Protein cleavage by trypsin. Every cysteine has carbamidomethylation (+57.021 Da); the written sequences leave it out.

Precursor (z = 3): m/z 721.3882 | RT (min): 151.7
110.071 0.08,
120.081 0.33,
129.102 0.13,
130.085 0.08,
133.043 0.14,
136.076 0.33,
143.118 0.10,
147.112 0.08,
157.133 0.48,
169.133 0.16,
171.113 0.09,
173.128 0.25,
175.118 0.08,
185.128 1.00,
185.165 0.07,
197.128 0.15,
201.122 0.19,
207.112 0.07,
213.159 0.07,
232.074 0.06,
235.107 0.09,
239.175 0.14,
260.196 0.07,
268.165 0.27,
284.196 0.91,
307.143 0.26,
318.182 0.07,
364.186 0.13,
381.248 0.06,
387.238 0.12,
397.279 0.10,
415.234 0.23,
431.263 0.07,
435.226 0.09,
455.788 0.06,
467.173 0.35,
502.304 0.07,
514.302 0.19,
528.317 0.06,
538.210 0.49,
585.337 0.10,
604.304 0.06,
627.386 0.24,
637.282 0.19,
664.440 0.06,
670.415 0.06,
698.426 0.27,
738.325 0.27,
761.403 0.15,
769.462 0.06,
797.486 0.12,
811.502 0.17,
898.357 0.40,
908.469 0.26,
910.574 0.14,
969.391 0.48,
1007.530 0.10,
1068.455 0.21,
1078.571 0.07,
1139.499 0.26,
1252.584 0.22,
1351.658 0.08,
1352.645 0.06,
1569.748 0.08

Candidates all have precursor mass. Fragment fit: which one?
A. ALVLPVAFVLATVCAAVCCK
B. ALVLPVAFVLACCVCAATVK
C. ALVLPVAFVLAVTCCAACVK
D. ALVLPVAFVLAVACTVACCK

Selected: D, ALVLPVAFVLAVACTVACCK.

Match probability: 99%
Peaks accounted for:
120.08 → imm F
129.10 → y1-H2O+
130.09 → y1-NH3+
133.04 → imm C(cam)
143.12 → internal-VA-CO
147.11 → y1+
157.13 → a2+
169.13 → internal-PV-CO
171.11 → internal-VA
173.13 → internal-TV-CO
185.13 → b2+
185.17 → internal-LV-CO
197.13 → internal-PV
201.12 → internal-TV
213.16 → internal-LV
232.07 → internal-AC
268.17 → internal-PVA
284.20 → b3+
307.14 → y2+
318.18 → internal-VAF
381.25 → internal-LPVA
397.28 → b4+
415.23 → internal-PVAF
431.26 → internal-AFVL
467.17 → y3+
514.30 → internal-PVAFV
538.21 → y4+
627.39 → internal-PVAFVL
637.28 → y5+
664.44 → b7+
738.33 → y6+
811.50 → b8+
898.36 → y7+
910.57 → b9+
969.39 → y8+
1068.46 → y9+
1139.50 → y10+
1252.58 → y11+
1351.66 → y12+
1569.75 → y14+